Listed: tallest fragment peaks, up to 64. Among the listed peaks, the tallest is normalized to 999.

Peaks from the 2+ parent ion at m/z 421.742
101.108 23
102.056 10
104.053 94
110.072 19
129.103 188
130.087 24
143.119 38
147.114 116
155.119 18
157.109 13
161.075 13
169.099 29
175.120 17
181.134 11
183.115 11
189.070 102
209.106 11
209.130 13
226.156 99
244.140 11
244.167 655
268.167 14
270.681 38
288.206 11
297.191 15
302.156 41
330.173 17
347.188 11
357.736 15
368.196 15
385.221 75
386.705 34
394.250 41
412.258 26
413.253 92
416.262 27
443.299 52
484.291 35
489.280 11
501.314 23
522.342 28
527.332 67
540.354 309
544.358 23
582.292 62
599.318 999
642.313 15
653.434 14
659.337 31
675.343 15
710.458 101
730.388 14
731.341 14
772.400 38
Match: RLDVDPK
How sure: confident
Formula: C36H63N11O12 | Explained intensity: 60% | Bonds covered: 4 of 6 | Protein match: Formate--tetrahydrofolate ligase (fhs, A0A8S0VVP6) | Precursor neutral mass: 841.469 Da | Residues whose order the peaks leave open: R1-D3
Peak annotations: y1 (147.114), y2 (244.167), b3 (385.221), b4 (484.291), b5 (599.318), y1-H2O (129.103), y1-NH3 (130.087), y2-H2O (226.156), b3-NH3 (368.196), b5-NH3 (582.292), imm K (101.108)
Probable second peptide in the scan: MGLPPAKK (2+), giving b2 (189.070), b3 (302.156), y4 (443.299), y5 (540.354), y6 (653.434), y7 (710.458)

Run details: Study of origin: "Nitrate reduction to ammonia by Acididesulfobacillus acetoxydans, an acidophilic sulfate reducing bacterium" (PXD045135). Organism: Acididesulfobacillus acetoxydans. The sample: strain: DSM 29876; material: cells; medium: anoxic basal medium with glycerol and yeast extract; time: mid-exponential phase; treatment: nitrate as electron acceptor (20 mM nitrate). Digestion: trypsin. Fragmentation: HCD; instrument: Orbitrap Exploris 480.